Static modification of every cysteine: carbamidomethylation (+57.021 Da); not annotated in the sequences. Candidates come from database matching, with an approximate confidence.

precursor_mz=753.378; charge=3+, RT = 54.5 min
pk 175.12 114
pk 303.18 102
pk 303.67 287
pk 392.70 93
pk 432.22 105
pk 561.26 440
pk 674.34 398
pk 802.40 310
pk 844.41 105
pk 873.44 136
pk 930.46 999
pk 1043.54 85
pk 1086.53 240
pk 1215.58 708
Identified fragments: 175.12 [y1], 303.18 [y2], 432.22 [y3], 561.26 [y4], 674.34 [y5], 802.40 [y6], 873.44 [y7], 930.46 [y8], 1043.54 [y9], 844.41 [b7], 1086.53 [b9], 1215.58 [b10], 392.70 [y6-H2O^2]
Call: STQIREELEEIGAQIEEQR (99%)
PTMs: none
Elemental formula: C93H156N28O37
Calculated monoisotopic mass: 2257.1186 Da
Intensity explained: 93%
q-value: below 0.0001
Order not shown by the fragments: S1-E7, L8-E9

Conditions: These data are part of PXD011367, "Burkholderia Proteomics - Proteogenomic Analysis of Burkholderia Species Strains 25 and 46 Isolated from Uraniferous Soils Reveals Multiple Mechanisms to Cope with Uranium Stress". Sampled organism(s): Burkholderia sp. H5.7(2011). The sample: strain: SRS-46; genome: SAMN08567954; material: cells; treatment: untreated (no uranium); dose: 0 µM uranium; time: 1 day; medium: 4 M medium with 0.04% yeast extract. The peptides result from digestion with trypsin. Spectrometer: Q Exactive.